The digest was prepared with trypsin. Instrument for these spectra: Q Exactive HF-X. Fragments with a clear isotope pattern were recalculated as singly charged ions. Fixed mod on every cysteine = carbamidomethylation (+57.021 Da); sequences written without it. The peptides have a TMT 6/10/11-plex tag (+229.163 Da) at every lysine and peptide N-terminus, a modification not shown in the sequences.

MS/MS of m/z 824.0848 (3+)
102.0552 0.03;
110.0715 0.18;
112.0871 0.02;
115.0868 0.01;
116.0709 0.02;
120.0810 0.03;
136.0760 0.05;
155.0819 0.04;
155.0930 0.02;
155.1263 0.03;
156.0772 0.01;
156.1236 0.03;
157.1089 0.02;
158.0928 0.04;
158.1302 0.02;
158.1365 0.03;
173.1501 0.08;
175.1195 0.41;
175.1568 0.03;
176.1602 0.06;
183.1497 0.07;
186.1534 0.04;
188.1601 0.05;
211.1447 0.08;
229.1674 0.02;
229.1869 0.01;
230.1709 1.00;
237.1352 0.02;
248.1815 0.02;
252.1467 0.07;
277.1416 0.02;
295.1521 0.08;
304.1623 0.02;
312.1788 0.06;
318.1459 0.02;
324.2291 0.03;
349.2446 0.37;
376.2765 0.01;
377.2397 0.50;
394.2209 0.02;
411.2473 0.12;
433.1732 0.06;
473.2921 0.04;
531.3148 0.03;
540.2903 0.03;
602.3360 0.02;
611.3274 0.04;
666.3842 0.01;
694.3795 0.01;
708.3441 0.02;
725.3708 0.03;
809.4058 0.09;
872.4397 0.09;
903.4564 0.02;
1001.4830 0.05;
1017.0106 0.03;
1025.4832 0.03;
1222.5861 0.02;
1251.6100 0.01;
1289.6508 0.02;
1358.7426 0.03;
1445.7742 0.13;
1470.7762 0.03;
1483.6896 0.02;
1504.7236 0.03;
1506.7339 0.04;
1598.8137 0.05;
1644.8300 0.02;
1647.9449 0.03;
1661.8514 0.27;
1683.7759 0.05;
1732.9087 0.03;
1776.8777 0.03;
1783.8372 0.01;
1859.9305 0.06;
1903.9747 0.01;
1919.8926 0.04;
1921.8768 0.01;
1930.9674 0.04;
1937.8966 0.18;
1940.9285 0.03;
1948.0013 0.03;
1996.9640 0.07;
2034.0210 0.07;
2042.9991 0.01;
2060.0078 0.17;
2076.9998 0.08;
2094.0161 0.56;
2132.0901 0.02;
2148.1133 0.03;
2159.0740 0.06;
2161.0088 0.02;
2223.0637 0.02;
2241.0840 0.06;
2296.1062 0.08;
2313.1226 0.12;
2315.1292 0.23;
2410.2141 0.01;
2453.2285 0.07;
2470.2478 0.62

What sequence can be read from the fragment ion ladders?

With m/z 824.0848 and charge 3+, the precursor has a neutral mass of 2469.233 Da.

The y series goes from the C-terminus, and its starting value is water plus a proton (19.018):
y1 175.1195: +156.1017 = R
y2 312.1788: +137.0593 = H
y3 411.2473: +99.0685 = V
y4 540.2903: +129.0430 = E
y5 611.3274: +71.0371 = A
y6 725.3708: +114.0434 = N
y7 872.4397: +147.0689 = F
y8 1001.4830: +129.0433 = E
y9 1358.7426: +357.2596 = K(+229.16)
y10 1445.7742: +87.0316 = S
y12 1661.8514: +216.0772 = a gap (could be D + T, or E + S, in either order)
y13 1776.8777: +115.0263 = D
y15 1996.9640: +220.0863 = a gap (could be G + Y, in either order)
y16 2094.0161: +97.0521 = P
The gap from the last y ion to the whole peptide (MH+) is 376.22, which corresponds to F with the terminal +229.16

b series, read from the N-terminus, starting from a proton (1.007):
b1 377.2397: +376.2324 = F with the terminal +229.16
b3 531.3148: +154.0751 = a gap (could be G + P, in either order)
b4 694.3795: +163.0647 = Y
b5 809.4058: +115.0263 = D
b7 1025.4832: +216.0774 = a gap (could be D + T, or E + S, in either order)
b(n) 1598.8137: +573.3305 = an unassigned stretch
b(n) 1859.9305: +261.1168 = a gap (could be F + N, in either order)
b(n) 1930.9674: +71.0369 = A
b(n) 2060.0078: +129.0404 = E
b(n) 2159.0740: +99.0662 = V
Subtract the last b ion from the whole peptide (MH+, less water): 293.16 = a gap (could be H + R, in either order)

Given the precursor mass, the b ion at 531.3148 and the y ion at 1996.9640 break bonds that are 57.03 apart: G

Together the steps give FPGYD[216.0774]SKEFNAEVHR, with each open stretch written as its mass.

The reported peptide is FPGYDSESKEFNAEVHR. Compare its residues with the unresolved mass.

Gap 216.0774 -> SE (216.075)
Peptide mass: 2469.233 Da (calculated).

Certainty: 99%
Peak labels: tag ion at 230.1709 | p at 2470.2478 | y16 at 2094.0161 | b1 at 377.2397 | y1 at 175.1195 | a1 at 349.2446 | y12 at 1661.8514 | imm(H) at 110.0715 | b14 at 2060.0078 | y10 at 1445.7742 | y3 at 411.2473 | b5 at 809.4058 | y7 at 872.4397 | y16-NH3 at 2076.9998 | y2-NH3 at 295.1521 | y15 at 1996.9640 | b12 at 1859.9305 | int. PGYD at 433.1732 | y2 at 312.1788 | b15 at 2159.0740 | b10 at 1598.8137 | imm(Y) at 136.0760 | y8 at 1001.4830 | int. PG at 155.0819 | y1-NH3 at 158.0928 | b13 at 1930.9674 | y5 at 611.3274 | y6 at 725.3708 | y13 at 1776.8777 | y9 at 1358.7426 | imm(F) at 120.0810 | b3 at 531.3148 | imm(E) at 102.0552 | b7 at 1025.4832 | y4 at 540.2903 | y12-NH3 at 1644.8300 | int. VH at 237.1352 | imm(R-NH3) at 112.0871 | y1-H2O at 157.1089 | y6-NH3 at 708.3441 | int. PGY at 318.1459 | y3-NH3 at 394.2209 | a4 at 666.3842 | b4 at 694.3795